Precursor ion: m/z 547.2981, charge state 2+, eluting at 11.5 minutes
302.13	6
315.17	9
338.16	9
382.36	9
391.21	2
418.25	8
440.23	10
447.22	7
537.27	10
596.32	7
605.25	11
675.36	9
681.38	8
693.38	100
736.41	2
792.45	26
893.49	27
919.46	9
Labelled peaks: 440.23 y4; 596.32 y6; 693.38 y7; 792.45 y8; 893.49 y9; 302.13 b3; 919.46 b10; 537.27 b6-H2O
Likeliest peptide: AETVPGVHGAR
Confidence: 0.90
Modified residues: none; Explained intensity: 72%; Measured neutral mass: 1092.582 Da; Residues the ladder does not order: A1-E2, G6-V7, H8-A10

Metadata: Enzyme: trypsin. The instrument used was timsTOF Pro.